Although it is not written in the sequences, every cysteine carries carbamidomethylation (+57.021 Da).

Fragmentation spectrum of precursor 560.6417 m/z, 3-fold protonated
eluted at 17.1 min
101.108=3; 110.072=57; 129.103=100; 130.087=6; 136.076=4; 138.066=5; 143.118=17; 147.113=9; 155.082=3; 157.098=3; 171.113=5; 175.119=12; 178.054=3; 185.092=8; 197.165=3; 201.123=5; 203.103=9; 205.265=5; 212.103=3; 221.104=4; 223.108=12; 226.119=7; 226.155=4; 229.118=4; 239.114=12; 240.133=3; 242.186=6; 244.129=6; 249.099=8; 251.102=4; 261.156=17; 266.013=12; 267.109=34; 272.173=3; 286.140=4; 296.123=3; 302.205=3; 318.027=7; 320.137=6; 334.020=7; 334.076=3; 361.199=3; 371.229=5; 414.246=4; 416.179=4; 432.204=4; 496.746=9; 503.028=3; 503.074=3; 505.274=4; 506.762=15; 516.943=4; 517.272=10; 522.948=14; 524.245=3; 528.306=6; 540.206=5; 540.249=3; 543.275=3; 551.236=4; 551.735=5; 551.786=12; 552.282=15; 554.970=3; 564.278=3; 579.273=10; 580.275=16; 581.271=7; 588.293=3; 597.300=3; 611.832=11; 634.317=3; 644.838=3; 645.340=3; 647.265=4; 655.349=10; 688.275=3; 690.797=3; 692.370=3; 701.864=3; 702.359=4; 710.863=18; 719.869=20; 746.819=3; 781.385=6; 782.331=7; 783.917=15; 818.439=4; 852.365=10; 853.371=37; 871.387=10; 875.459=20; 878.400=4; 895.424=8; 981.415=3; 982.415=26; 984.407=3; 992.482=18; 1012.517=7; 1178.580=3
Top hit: IKESPLHGTQNTINK
Certainty: very strong, 99%
Error: +1.8 ppm
Explained intensity: 40%
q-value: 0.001
Protein match: Avidin (AVD, P02701)
Position in protein: 68-82
Protein's organism: Gallus gallus
Precursor neutral mass: 1678.903 Da
Order taken from the database: P5-L6, T9-I13
Interpreted peaks: 101.108 = imm K, 110.072 = imm H, 129.103 = y1-H2O, 130.087 = y1-NH3, 147.113 = y1, 242.186 = b2, 244.129 = y2-NH3, 261.156 = y2, 371.229 = b3, 506.762 = y9²⁺, 522.948 = y14³⁺, 554.970 = p-NH3³⁺, 611.832 = y11²⁺, 644.838 = b12-H2O²⁺, 645.340 = b12-H2O²⁺ 13C, 655.349 = y12²⁺, 701.864 = b13-NH3²⁺, 710.863 = y13-H2O²⁺, 719.869 = y13²⁺, 783.917 = y14²⁺, 818.439 = y7, 875.459 = y8, 1012.517 = y9

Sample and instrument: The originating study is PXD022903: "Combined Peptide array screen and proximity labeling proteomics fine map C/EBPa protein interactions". Sample organism: Homo sapiens. Experimental condition: strain: NB4; material: cells; genotype: BirA* ligase only (control); extract: neutravidin pulldown of biotinylated proteins; method: BioID, label-free DDA, Q Exactive HF-X. The enzyme used for digestion was trypsin. Spectra were acquired by HCD fragmentation.